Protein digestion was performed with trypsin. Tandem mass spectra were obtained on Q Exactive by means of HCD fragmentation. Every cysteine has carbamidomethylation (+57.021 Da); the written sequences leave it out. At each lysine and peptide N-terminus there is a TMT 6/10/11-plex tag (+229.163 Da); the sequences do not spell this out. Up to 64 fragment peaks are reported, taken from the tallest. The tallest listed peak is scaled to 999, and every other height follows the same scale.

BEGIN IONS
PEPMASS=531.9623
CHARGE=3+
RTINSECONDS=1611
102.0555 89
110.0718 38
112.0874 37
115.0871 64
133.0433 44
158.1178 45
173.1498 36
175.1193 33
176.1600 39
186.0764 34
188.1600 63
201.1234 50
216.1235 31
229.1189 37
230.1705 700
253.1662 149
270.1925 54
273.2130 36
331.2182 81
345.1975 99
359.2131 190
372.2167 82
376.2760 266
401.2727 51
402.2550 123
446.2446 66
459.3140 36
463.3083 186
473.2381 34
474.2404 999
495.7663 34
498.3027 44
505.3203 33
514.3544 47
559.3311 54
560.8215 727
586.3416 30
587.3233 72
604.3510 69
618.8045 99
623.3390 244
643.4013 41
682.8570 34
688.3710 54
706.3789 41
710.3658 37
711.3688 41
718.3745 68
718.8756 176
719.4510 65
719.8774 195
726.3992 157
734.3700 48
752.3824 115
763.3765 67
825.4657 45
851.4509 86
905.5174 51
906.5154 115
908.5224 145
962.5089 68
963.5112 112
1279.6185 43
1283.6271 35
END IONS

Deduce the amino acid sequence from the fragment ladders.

For precursor m/z 531.9623 and charge 3+: neutral mass 1592.865 Da.

y series read C-terminus first; origin at water plus a proton (19.018):
y1 376.2760: +357.2582 = K(+229.16)
y2 463.3083: +87.0323 = S
y3 623.3390: +160.0307 = C(+57.02)
y4 752.3824: +129.0434 = E
y5 851.4509: +99.0685 = V
Between the last y ion and the whole peptide (MH+): 742.42 = an unread stretch

We read the b series from the N-terminus, starting from a proton (1.007):
b1 359.2131: +358.2058 = E with the terminal +229.16
b2 474.2404: +115.0273 = D
b3 587.3233: +113.0829 = L/I

Joining the ladders at b 587.3233 and y 851.4509: 156.11 = R

The assignment is EDLRVECSK, and calculation gives its mass as 1592.860 Da. The steps do not tell L from I, so the letters chosen there are not shown by the ladders.

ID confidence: very strong, 99%
Annotation: 102.06: immonium E; 112.09: immonium R-NH3; 133.04: immonium C(cam); 201.12: internal DL-CO; 229.12: internal DL; 230.17: whole tag; 270.19: internal LR; 331.22: a1; 359.21: b1; 372.22: b4++; 376.28: y1; 446.24: a2; 463.31: y2; 474.24: b2; 495.77: y6-NH3++; 498.30: internal LRVE; 559.33: a3; 560.82: y7++; 587.32: b3; 623.34: y3; 726.40: b4-NH3; 734.37: y4-H2O; 752.38: y4; 825.47: b5-NH3; 851.45: y5